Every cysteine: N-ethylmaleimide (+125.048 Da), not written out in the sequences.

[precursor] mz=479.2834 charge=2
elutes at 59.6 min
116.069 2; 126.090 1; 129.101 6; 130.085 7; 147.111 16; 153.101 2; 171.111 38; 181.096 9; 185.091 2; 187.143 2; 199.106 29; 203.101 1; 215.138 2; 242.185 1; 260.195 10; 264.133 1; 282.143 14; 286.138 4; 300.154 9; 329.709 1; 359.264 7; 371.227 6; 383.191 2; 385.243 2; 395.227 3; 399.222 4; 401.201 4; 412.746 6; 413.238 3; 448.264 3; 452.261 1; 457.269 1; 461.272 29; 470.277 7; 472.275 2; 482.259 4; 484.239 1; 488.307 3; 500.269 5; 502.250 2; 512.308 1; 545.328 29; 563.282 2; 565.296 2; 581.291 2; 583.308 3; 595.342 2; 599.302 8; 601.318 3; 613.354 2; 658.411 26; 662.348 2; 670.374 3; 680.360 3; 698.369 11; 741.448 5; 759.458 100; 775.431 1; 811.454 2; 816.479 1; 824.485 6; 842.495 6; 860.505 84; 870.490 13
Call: PTTLGEVIK, confident, 99%
Modified residues: none | Calculated mass: 956.5542 Da | Error: -2.1 ppm | Explained intensity: 82% | Bond coverage: 8 of 8 | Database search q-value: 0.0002
Matched peaks: 759.458 [y7]; 860.505 [y8]; 171.111 [a2]; 199.106 [b2]; 545.328 [y5]; 658.411 [y6]; 147.111 [y1]; 282.143 [b3-H2O]; 698.369 [b7]; 260.195 [y2]; 300.154 [b3]; 181.096 [b2-H2O]; 599.302 [b6]; 470.277 [p-H2O++]; 359.264 [y3]; 130.085 [y1-NH3]; 371.227 [y7-H2O++]; 129.101 [y1-H2O]; 842.495 [y8-H2O]; 741.448 [y7-H2O]; 286.138 [int. GEV]; 399.222 [int. LGEV]; 401.201 [int. TLGE]; 413.238 [b4]; 680.360 [b7-H2O]; 395.227 [b4-H2O]; 670.374 [a7]; 488.307 [y4]; 385.243 [a4]; 581.291 [b6-H2O]; 811.454 [b8]; 185.091 [int. TT-H2O]; 187.143 [int. TL-CO]; 215.138 [int. TL]; 242.185 [y2-H2O]; 329.709 [y6++]; 203.101 [int. TT]

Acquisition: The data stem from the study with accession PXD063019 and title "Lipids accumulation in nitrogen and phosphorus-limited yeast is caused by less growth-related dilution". Organisms in this study: Yarrowia lipolytica and Rhodotorula toruloides. Conditions of this sample: strain: IFO0880; material: cells; method: label-free data-dependent acquisition, Orbitrap Fusion Lumos. Digestion was done with trypsin. Ion dissociation was performed by HCD.